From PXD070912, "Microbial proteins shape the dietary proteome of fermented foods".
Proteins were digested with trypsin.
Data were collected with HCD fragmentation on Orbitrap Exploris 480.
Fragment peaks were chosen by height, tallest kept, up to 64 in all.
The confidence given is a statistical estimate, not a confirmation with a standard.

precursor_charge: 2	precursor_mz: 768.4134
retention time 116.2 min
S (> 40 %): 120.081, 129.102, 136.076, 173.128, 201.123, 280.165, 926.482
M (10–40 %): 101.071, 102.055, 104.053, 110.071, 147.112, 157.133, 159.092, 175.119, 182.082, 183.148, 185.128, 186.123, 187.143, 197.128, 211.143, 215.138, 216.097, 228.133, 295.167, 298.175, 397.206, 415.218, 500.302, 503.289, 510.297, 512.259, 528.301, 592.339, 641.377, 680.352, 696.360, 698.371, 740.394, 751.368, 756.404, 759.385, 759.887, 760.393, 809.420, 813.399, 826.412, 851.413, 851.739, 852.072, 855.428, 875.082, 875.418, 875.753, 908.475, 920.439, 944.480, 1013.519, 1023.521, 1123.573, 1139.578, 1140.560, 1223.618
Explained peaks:
- y(1) +Y, 182.082
- y(2) +I, 295.167
- y(5) +PLS, 592.339
- b(2) +IA, 185.128
- b(4) +ET, 415.218
- b(5) +I, 528.301
- b(6) +L, 641.377
- b(7) +D, 756.404
- b(9) +ST, 944.480
- b(4)-18, 397.206
- b(5)-18, 510.297
- b(9)-18, 926.482
- b(10)-18, 1023.521
- a(2), 157.133
- precursor-17^2, 759.887
- internal-PLS-18, 280.165
- internal-PLS, 298.175
- imm E, 102.055
- imm Y, 136.076
- precursor-17^2 isotope, 760.393
Call: IAETILDSTPLSIY
P(correct): 99%
PTMs: none | Theoretical neutral mass: 1534.8130 Da | Backbone bonds with an ion: 8 of 13 | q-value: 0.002 | Precursor neutral mass: 1534.812 Da | Cleavage: one end was not made by the enzyme